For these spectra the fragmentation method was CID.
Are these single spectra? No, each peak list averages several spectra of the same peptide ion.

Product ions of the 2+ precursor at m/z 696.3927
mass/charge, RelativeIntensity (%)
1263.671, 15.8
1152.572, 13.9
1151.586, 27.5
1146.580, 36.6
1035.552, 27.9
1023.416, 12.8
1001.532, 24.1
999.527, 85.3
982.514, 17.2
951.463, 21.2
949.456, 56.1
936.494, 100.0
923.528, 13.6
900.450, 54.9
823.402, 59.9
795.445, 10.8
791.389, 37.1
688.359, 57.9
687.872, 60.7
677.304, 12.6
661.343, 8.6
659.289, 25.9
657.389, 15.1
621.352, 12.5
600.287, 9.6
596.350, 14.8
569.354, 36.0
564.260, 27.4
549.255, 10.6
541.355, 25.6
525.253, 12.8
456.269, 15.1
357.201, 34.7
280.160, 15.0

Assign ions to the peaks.
621.352  y5
823.402  y7 +SN[Deamidated]
936.494  y8 +L
1035.552  y9 +V
1263.671  y11 +LD
357.201  b3 +KLD
456.269  b4 +V
569.354  b5 +L
900.450  b8 +SN[Deamidated]E
999.527  b9 +V
1146.580  b10 +F
982.514  b9-NH3
541.355  a5
687.872  prec-NH3 2+

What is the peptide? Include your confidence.
1. KLDVLSN[Deamidated]EVFVK | 99%

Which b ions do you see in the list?
b3, b4, b5, b8, b9 and b10.

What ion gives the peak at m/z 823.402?
m/z 823.402 is y7: the last 7 residues (SNEVFVK), charge 1+.

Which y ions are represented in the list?
y5, y7, y8, y9 and y11.